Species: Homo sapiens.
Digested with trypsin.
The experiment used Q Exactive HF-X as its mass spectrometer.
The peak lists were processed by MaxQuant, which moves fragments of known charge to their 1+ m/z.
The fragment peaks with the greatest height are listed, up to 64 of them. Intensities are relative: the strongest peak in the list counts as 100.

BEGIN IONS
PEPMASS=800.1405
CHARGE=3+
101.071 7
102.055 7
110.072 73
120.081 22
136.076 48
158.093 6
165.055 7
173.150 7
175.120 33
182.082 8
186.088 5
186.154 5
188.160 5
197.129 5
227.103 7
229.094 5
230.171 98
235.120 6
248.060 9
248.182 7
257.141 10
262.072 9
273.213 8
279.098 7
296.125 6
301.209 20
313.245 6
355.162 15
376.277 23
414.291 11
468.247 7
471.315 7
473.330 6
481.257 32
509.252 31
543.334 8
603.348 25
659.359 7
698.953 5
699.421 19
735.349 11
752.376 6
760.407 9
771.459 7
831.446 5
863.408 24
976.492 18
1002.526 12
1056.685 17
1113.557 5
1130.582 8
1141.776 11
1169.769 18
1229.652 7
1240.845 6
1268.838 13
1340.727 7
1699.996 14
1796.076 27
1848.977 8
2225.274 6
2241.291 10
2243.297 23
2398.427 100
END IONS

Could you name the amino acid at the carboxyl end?
The residue is arginine (R).

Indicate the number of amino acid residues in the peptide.
It has 19 residues.

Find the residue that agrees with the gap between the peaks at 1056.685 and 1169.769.
The gap equals 113.084 and corresponds to leucine or isoleucine (L/I), which has a residue mass of 113.084.

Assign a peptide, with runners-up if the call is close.
(tmt)-ALGIDK(tmt)LVQGGGLDVLSER (almost certain, 99%)

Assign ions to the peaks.
175.120 = y1; 603.348 = y5; 1002.526 = y10; 1130.582 = y11; 1229.652 = y12; 1699.996 = y14; 301.209 = b1; 414.291 = b2; 471.315 = b3; 699.421 = b5; 1056.685 = b6; 1169.769 = b7; 1268.838 = b8; 698.953 = b9 2+; 1796.076 = b14; 158.093 = y1-NH3; 1113.557 = y11-NH3; 273.213 = a1; 1141.776 = a7; 1240.845 = a8; 2398.427 = parent; 101.071 = Imm-Q; 102.055 = Imm-E; 230.171 = intact tag

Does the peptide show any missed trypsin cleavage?
missed=1; after K6.

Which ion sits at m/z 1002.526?
You are looking at y10 at m/z 1002.526, which corresponds to the last 10 residues (GGGLDVLSER), charge 1+.

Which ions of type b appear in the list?
b1, b2, b3, b5, b6, b7, b8, b9 and b14.

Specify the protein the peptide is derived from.
Nuclear receptor coactivator 1 (NCOA1, Q15788), residues 954 to 972.